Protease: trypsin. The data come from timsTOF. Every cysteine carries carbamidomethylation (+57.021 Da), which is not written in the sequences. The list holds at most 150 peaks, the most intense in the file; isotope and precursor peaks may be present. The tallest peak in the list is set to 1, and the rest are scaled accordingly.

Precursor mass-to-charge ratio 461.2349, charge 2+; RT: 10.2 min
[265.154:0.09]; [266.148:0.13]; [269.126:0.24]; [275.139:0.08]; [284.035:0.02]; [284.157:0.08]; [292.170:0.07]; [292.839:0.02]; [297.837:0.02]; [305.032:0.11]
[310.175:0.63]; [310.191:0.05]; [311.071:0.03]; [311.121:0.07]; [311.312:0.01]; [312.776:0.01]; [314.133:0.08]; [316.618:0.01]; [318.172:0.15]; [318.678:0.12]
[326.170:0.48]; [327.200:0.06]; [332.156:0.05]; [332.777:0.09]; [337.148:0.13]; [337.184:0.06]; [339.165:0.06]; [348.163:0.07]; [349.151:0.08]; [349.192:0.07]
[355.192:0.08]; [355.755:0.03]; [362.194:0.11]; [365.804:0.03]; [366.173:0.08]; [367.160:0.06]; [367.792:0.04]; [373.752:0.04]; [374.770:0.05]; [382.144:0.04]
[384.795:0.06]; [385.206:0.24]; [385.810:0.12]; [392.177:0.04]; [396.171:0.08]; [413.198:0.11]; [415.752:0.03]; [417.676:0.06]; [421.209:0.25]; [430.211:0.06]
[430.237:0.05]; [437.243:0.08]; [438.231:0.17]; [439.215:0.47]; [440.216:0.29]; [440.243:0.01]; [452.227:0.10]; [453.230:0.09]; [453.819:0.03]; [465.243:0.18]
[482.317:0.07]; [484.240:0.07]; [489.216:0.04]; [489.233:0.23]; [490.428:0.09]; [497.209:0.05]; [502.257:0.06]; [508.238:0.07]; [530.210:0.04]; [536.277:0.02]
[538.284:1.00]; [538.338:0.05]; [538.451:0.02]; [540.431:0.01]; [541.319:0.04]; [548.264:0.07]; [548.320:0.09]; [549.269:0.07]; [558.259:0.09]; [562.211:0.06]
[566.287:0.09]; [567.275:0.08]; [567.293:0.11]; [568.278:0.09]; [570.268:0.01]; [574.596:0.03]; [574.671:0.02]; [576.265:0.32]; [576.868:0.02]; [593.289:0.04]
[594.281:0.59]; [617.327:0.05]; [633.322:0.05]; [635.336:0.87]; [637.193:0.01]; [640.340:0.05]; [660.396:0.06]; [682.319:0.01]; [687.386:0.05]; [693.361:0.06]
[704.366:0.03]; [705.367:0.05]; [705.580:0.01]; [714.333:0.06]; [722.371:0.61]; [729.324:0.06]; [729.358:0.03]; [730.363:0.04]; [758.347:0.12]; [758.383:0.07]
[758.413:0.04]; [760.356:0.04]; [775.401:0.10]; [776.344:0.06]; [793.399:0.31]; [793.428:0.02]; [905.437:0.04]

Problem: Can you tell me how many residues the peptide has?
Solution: The peptide is 8 residues long.

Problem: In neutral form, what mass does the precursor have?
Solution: From (m/z − 1.00728) × 2 we get 920.455 Da.

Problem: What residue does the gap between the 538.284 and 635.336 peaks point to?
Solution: Peak-to-peak difference 97.052; matches proline (P), residue mass 97.053.

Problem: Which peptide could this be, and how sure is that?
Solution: QASPVEYK
P(correct): 0.99
Alternative assignments: none

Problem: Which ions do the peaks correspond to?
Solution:
266.148,internal-SPV-H2O
269.126,b3-H2O
284.157,internal-SPV
310.175,y2
318.172,y5++
326.170,internal-PVE
366.173,b4-H2O
367.160,b4-NH3
392.177,internal-VEY
413.198,internal-SPVE
421.209,y3-H2O
439.215,y3
440.216,y3 isotope
452.227,parent-H2O++
465.243,b5-H2O
489.233,internal-PVEY
538.284,y4
594.281,b6-H2O
617.327,y5-H2O
635.336,y5
704.366,y6-H2O
722.371,y6
775.401,y7-H2O
793.399,y7

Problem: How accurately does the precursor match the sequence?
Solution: Calc. m/z 461.2374, error -5.5 ppm.